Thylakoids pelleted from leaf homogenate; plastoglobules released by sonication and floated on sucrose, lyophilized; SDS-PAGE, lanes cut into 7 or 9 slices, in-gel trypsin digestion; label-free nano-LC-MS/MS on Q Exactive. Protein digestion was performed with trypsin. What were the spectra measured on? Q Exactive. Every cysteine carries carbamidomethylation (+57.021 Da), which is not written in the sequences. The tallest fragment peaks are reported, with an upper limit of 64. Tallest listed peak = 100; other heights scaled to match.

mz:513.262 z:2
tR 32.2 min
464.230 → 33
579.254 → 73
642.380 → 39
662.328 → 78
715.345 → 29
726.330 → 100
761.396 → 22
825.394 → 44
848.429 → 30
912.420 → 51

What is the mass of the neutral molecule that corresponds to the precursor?
1024.509 Da [(m/z − 1.00728) × 2].

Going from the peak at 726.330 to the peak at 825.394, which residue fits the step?
Taking the difference yields 99.064, in agreement with valine (V), residue mass 99.068.

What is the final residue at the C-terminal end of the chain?
Arginine, i.e. R.

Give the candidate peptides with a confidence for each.
LSVFDAAM(ox)R
Assignment confidence: confident, 99%

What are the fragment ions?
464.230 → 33 y4
579.254 → 73 y5
642.380 → 39 ?
662.328 → 78 y6-CH4SO
715.345 → 29 ?
726.330 → 100 y6
761.396 → 22 y7-CH4SO
825.394 → 44 y7
848.429 → 30 y8-CH4SO
912.420 → 51 y8

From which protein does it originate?
Aconitate hydratase 3, mitochondrial (ACO3, Q9SIB9), residues 847 to 855 (not unique: other genes encoding it, 2).